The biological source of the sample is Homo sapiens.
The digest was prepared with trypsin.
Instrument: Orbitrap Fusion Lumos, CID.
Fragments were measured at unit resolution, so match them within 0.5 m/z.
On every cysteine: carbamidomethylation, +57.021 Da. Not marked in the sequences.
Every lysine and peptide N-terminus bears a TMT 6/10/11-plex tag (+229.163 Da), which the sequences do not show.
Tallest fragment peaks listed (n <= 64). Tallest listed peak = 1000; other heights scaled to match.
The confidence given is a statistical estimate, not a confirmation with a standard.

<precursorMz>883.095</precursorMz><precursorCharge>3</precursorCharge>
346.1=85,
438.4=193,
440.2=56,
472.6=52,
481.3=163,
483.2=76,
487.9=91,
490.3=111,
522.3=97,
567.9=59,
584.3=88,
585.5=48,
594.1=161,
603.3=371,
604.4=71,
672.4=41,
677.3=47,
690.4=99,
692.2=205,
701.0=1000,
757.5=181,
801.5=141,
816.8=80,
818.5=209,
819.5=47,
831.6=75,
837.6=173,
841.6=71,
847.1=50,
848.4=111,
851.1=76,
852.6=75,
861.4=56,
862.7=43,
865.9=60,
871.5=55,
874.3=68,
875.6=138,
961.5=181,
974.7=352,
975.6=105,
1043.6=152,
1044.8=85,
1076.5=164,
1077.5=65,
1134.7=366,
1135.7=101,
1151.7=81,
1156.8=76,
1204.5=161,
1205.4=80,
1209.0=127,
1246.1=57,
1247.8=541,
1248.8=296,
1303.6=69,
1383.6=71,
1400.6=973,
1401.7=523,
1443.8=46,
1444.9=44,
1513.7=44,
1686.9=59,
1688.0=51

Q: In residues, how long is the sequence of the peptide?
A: It contains 21 residues.

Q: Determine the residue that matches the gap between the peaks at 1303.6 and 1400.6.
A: The step is 97.0; proline (P) has residue mass 97.1 and matches it.

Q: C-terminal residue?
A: R, arginine.

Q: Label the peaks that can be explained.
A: 346.1 [y3 +NGR], 483.2 [y4 +H], 584.3 [y5 +T], 961.5 [y8 +CGC], 481.3 [y8(2+)], 1076.5 [y9 +D], 1204.5 [y10 +Q], 1303.6 [y11 +V], 1400.6 [y12 +P], 701.0 [y12(2+)], 1513.7 [y13 +I], 757.5 [y13(2+)], 837.6 [y14(2+) +C], 490.3 [b2 +FL], 690.4 [b4 +LS], 818.5 [b5 +Q], 875.6 [b6 +G], 438.4 [b6(2+)], 974.7 [b7 +V], 487.9 [b7(2+)], 1134.7 [b8 +C], 1247.8 [b9 +I], 1443.8 [b11 +PV], 1686.9 [b13 +QD], 1151.7 [b18(2+)], 1209.0 [b19(2+) +N], 1383.6 [y12-NH3], 672.4 [b4-H2O], 801.5 [b5-NH3 or y7], 819.5 [b5 13C], 975.6 [b7 13C], 1077.5 [y9 13C], 1135.7 [b8 13C], 1205.4 [y10 13C], 1248.8 [b9 13C], 1401.7 [y12 13C], 1444.9 [b11 13C], 1688.0 [b13 13C]

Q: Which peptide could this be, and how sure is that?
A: FLLSQGVCIPVQDCGCTHNGR
Reliability: 99%
Other contenders: nothing close

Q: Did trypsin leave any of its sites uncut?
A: Count: 0.

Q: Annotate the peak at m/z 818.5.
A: The peak at m/z 818.5 comes from b5, that is, the first 5 residues (FLLSQ), charge 1+.